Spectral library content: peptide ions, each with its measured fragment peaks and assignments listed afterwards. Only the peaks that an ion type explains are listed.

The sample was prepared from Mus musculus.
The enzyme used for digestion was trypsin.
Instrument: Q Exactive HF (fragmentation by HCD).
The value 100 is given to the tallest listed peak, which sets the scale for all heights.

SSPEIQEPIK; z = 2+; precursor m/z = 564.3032
101.071 / 5 immonium Q | 102.055 / 11 immonium E | 129.102 / 18 y1-H2O | 130.086 / 12 y1-NH3 | 147.077 / 19 a2
147.113 / 24 y1 | 175.071 / 13 b2 | 199.108 / 16 PE-CO internal | 227.103 / 28 PE internal | 340.188 / 5 PEI internal
357.251 / 17 y3 | 468.760 / 3 y8-NH3^2+ | 477.269 / 100 y8^2+ | 486.296 / 5 y4 | 555.297 / 5 precursor-H2O^2+
597.290 / 11 PEIQE internal | 614.352 / 11 y5 | 694.345 / 3 PEIQEP internal | 727.436 / 37 y6 | 838.464 / 3 y7-H2O
856.478 / 32 y7 | 953.532 / 25 y8
Confidence in the match: 99%

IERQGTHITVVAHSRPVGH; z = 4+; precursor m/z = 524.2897
110.072 / 100 immonium H | 156.077 / 43 y1 | 395.211 / 18 y7^2+ | 402.711 / 15 b7-H2O^2+ | 411.714 / 59 b7^2+
468.257 / 20 b8^2+ | 480.264 / 18 y9^2+ | 518.782 / 20 b9^2+ | 520.034 / 30 precursor-NH3^4+ | 520.283 / 29 precursor-NH3^4+ isotope
529.797 / 18 y10^2+ | 559.312 / 36 b10-H2O^2+ | 580.322 / 46 y11^2+ | 609.336 / 23 b11-NH3^2+ | 636.861 / 15 y12^2+
652.351 / 26 y6 | 685.365 / 25 b6 | 789.411 / 19 y7 | 822.425 / 30 b7 | 860.441 / 17 y8
Confidence in the match: 99%

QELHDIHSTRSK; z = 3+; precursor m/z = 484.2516
110.072 / 74 immonium H | 129.103 / 18 y1-H2O | 147.113 / 9 y1 | 240.098 / 10 b2-H2O | 251.150 / 18 LH internal
253.093 / 15 HD internal | 303.138 / 10 b5-H2O^2+ | 349.191 / 10 y6-H2O^2+ | 358.196 / 47 y6^2+ | 360.855 / 10 y9^3+
366.178 / 12 LHD internal | 405.737 / 8 y7-H2O^2+ | 472.250 / 27 y8^2+ | 478.248 / 49 precursor-H2O^3+ | 478.579 / 100 precursor-NH3^3+
491.297 / 11 y4 | 540.781 / 30 y9^2+ | 578.327 / 73 y5 | 597.324 / 16 y10^2+ | 605.268 / 36 b5-H2O
606.255 / 43 b5-NH3 | 715.384 / 21 y6 | 718.357 / 9 b6-H2O | 719.339 / 13 b6-NH3 | 943.496 / 9 y8
Confidence in the match: 99%

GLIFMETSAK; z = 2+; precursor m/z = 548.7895
104.053 / 17 immonium M | 120.081 / 54 immonium F | 129.102 / 40 y1-H2O | 130.086 / 27 y1-NH3 | 143.118 / 50 a2
147.113 / 38 y1 | 171.113 / 29 b2 | 189.087 / 21 TS internal | 201.123 / 57 y2-NH3 | 233.165 / 18 IF-CO internal
261.160 / 10 IF internal | 284.197 / 17 b3 | 305.182 / 10 y3 | 406.229 / 22 y4 | 535.274 / 20 y5
666.312 / 54 y6 | 813.382 / 100 y7 | 926.463 / 24 y8
Confidence in the match: 99%